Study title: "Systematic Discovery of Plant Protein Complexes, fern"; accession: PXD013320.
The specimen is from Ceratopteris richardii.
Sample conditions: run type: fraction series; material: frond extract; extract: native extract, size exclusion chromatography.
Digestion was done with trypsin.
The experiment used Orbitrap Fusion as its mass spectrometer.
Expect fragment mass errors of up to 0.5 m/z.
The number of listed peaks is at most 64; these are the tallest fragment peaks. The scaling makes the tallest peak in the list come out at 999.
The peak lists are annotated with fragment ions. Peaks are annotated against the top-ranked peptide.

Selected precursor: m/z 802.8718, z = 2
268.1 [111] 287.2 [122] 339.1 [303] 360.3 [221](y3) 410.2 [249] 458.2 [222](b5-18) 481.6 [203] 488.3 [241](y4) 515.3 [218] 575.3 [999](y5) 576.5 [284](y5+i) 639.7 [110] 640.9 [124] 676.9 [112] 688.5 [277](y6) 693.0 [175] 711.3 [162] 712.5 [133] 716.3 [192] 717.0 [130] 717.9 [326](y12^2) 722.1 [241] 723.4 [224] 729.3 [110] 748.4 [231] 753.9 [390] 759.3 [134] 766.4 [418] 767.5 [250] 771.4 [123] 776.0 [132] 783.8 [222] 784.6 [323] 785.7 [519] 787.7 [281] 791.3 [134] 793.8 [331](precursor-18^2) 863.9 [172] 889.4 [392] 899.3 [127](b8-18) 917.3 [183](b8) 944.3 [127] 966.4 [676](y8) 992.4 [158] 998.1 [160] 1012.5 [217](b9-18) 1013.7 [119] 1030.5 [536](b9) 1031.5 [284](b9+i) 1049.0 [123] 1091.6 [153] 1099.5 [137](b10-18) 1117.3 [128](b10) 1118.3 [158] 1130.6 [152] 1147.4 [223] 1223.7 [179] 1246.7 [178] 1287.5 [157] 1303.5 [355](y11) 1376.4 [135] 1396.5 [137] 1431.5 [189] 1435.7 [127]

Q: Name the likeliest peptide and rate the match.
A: AVMSSYDYISQGQR
Confidence: 0.99

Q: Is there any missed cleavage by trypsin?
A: Missed sites: 0.

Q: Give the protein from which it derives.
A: Ribulose bisphosphate carboxylase/oxygenase activase, chloroplastic (KP509_12G094500, A0A8T2TL93), residues 142 to 155 (not unique: other genes encoding it, 2).